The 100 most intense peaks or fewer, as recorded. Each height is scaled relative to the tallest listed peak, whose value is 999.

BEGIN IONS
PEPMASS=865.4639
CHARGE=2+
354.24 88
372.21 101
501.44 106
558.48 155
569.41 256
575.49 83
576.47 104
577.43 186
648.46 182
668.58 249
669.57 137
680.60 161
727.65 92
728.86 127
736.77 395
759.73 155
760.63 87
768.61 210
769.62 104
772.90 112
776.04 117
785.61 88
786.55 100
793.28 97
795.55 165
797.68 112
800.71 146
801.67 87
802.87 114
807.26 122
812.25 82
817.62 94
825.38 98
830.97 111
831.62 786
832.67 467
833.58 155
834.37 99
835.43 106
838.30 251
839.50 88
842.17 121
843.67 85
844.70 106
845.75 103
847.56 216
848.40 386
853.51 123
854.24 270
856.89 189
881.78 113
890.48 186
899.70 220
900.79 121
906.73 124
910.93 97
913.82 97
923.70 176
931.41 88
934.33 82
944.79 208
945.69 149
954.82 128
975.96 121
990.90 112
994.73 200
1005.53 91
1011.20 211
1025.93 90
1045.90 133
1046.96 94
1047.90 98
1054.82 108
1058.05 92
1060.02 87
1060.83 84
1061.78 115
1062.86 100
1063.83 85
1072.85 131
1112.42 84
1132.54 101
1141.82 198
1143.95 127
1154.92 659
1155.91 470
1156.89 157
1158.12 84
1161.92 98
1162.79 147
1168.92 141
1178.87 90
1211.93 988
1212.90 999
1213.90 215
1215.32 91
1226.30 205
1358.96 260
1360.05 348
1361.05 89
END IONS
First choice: EELFGPLLYVFQFK 99%
Mods: none
Molecular formula: C87H124N16O21
Explained intensity: 36%
Backbone bonds with an ion: 8 of 13
Marked peaks:
1211.93,y10
831.62,y6
1154.92,y9
1155.91,y9+i
832.67,y6+i
736.77,y12²⁺
1358.96,y11
569.41,y4
668.58,y5
899.70,b8
768.61,b7-H2O
944.79,y7
856.89,precursor-H2O²⁺
558.48,b5-H2O
945.69,y7+i
669.57,y5+i
900.79,b8+i
501.44,b4-H2O
576.47,b5
769.62,b7-H2O+i
786.55,b7

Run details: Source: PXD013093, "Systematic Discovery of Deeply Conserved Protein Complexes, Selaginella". Sample from Selaginella moellendorffii. Sample conditions: run type: fraction series; material: green tissue; extract: native protein extract, size exclusion chromatography; fraction: SEC fraction 20. Proteins were proteolysed with trypsin. The instrument used was Orbitrap Fusion Lumos. MS2 resolution: low (0.5 m/z tolerance).